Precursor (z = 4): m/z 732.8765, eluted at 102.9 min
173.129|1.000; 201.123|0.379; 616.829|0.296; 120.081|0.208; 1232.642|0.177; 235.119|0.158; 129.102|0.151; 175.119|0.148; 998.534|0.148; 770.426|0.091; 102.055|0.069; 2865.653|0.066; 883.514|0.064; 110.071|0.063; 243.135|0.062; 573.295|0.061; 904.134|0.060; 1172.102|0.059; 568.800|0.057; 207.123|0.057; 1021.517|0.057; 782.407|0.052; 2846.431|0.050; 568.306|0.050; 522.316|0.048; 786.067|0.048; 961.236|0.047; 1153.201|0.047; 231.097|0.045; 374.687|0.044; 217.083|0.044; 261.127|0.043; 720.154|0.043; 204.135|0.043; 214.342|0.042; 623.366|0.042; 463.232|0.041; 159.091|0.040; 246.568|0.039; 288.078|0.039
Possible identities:
  SLEELNLSHNNLMSLPHDLFTPLHR isolated at M+1 [good, 90%]
Modifications: none
Intensity explained: 76%
Backbone bonds with an ion: 12 of 24
Precursor neutral mass: 2927.477 Da (M+1 peak)
Peak identities: 102.06 = immonium E; 110.07 = immonium H; 120.08 = immonium F; 173.13 = a2; 175.12 = y1; 201.12 = b2; 207.12 = internal PH-28; 235.12 = internal PH; 243.14 = internal LE; 463.23 = internal LPHD; 522.32 = y4; 568.31 = y9^2+; 616.83 = y10^2+; 623.37 = y5; 770.43 = y6; 782.41 = y13^2+; 786.07 = y20^3+; 883.51 = y7; 998.53 = y8; 1021.52 = y17^2+; 1232.64 = y10

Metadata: The origin of the sample is Homo sapiens. Experimental condition: material: cerebrospinal fluid; method: label-free nanoLC-MS/MS, Q Exactive DDA Top12. Note that fragmentation was by HCD.